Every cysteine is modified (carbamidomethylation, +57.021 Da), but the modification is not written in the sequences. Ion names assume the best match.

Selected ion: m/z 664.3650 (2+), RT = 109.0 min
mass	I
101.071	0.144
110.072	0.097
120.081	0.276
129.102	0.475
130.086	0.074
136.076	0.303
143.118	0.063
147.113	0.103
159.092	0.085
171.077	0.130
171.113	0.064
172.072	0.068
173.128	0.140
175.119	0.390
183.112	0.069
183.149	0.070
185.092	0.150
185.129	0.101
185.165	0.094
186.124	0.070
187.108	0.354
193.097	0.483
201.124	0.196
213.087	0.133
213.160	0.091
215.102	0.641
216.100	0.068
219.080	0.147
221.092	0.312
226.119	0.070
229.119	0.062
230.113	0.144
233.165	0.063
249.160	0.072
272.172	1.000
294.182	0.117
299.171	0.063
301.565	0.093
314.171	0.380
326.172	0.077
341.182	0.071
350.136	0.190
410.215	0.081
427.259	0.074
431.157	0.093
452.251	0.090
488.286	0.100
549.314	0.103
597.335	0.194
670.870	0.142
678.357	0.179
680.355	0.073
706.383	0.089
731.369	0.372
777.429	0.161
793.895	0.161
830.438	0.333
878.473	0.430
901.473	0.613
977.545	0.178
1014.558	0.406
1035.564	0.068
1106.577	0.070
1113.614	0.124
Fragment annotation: 175.12 is y1 +R | 488.29 is y4 +ALE | 731.37 is y6 +NE | 830.44 is y7 +V | 901.47 is y8 +A | 1014.56 is y9 +L | 215.10 is b2 +DV | 314.17 is b3 +V | 427.26 is b4 +L | 187.11 is a2
Best candidate: DVVLAVNEALER - confident, 99%
PTMs: none | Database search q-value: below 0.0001 | Measured neutral mass: 1326.715 Da | Order not shown by the fragments: D1-V2, N7-E8, A9-E11
Probably co-isolated: GYEVTVENFIR/2 at m/z 663.84, with 221.09 is b2 | 350.14 is b3 | 549.31 is y4 | 678.36 is y5 | 777.43 is y6 | 878.47 is y7 | 977.55 is y8 | 1106.58 is y9

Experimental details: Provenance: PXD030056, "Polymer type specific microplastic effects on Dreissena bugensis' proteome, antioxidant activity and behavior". Species of origin: Dreissena rostriformis bugensis. Conditions of this sample: material: digestive gland. Protein cleavage by trypsin. For these measurements the instrument was Q Exactive HF-X.